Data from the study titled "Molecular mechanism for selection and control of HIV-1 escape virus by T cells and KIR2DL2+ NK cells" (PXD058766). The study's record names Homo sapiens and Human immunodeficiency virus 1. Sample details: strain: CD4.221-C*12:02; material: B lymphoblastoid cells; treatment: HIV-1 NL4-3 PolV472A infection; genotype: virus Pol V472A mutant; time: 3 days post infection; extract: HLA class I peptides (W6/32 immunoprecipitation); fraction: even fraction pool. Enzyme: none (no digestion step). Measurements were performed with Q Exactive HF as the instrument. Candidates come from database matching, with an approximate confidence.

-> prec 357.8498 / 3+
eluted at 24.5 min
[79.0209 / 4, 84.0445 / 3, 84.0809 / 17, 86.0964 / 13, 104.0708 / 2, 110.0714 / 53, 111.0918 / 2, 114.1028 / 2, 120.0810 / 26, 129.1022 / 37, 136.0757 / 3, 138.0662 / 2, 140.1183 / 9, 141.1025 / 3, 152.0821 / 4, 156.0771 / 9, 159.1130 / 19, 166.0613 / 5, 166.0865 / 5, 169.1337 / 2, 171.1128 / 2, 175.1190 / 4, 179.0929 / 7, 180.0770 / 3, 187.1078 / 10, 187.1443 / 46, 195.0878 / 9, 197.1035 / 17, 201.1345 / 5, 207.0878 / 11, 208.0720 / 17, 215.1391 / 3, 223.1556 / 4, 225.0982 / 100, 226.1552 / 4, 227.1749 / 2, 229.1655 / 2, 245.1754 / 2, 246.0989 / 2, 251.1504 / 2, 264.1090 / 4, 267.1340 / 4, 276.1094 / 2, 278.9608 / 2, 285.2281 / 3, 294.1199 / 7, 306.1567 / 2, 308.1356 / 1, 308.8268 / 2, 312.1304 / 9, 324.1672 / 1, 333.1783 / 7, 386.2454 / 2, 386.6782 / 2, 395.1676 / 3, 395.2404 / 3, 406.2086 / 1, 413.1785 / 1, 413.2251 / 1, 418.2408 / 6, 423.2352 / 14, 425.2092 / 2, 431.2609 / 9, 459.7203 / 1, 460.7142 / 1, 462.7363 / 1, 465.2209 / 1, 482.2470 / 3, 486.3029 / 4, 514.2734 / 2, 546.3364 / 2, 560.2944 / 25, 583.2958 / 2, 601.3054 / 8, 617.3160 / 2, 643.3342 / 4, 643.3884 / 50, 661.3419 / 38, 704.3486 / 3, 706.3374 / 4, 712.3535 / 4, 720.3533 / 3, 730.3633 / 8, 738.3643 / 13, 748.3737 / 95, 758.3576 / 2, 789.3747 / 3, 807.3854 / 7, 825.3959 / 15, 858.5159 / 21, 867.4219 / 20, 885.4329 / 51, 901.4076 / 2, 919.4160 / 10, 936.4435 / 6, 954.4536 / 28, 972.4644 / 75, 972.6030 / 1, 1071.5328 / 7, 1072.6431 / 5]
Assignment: VSHSTHRTF
Confidence in the match: very strong, 99%
PTMs: none
Elemental formula: C46H70N16O14
Calculated monoisotopic mass: 1070.5257 Da
Cleavages seen: 8 of 8
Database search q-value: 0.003
Matched peaks:
m/z 166.0865: y1
m/z 267.1340: y2
m/z 423.2352: y3
m/z 560.2944: y4
m/z 661.3419: y5
m/z 748.3737: y6
m/z 885.4329: y7
m/z 972.4644: y8
m/z 187.1078: b2
m/z 324.1672: b3
m/z 406.2086: y3-NH3
m/z 643.3342: y5-H2O
m/z 730.3633: y6-H2O
m/z 867.4219: y7-H2O
m/z 954.4536: y8-H2O
m/z 306.1567: b3-H2O
m/z 159.1130: a2
m/z 1071.5328: parent
m/z 197.1035: SH-CO internal
m/z 207.0878: SH-H2O internal
m/z 225.0982: SH internal
m/z 294.1199: SHS-H2O internal
m/z 312.1304: SHS internal
m/z 413.1785: SHST internal
m/z 482.2470: STHR internal
m/z 110.0714: imm H
m/z 120.0810: imm F